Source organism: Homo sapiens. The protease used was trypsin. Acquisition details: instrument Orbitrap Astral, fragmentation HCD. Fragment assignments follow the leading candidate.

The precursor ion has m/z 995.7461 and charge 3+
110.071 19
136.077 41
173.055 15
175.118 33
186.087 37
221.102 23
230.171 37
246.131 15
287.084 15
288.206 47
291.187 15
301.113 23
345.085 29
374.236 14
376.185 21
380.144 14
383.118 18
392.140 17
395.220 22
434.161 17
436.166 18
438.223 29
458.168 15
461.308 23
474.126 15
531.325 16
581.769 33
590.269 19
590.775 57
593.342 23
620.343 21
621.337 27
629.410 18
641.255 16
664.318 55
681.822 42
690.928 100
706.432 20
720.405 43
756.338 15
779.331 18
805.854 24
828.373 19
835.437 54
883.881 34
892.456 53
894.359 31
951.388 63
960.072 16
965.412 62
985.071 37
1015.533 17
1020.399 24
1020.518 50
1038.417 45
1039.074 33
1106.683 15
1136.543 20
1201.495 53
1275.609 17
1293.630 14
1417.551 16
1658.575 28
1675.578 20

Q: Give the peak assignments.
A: 175.118 [y1] | 288.206 [y2] | 664.318 [y5] | 779.331 [y6] | 894.359 [y7] | 951.388 [y8] | 1038.417 [y9] | 1201.495 [y10] | 1417.551 [y12] | 461.308 [b2] | 621.337 [b3] | 720.405 [b4] | 835.437 [b5] | 892.456 [b6] | 1020.518 [b7] | 1293.630 [b9] | 1020.399 [y9-H2O] | 1675.578 [y14-NH3] | 1275.609 [b9-H2O] | 593.342 [a3] | 173.055 [DG internal] | 186.087 [GQ internal] | 301.113 [DGQ internal] | 380.144 [SEY internal] | 136.077 [imm Y]

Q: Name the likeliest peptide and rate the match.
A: [+304.2071]-GVC[+57.0215]VDGQC[+57.0215]IC[+57.0215]DSEYSGDDC[+57.0215]SELR - firm

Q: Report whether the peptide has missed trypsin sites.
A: No site was missed.

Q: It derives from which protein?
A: Tenascin-R (TNR, Q92752), residues 212 to 234.

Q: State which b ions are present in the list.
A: b2, b3, b4, b5, b6, b7 and b9.

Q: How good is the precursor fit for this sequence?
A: From the calculated m/z, 995.7478, an error of -1.8 ppm follows.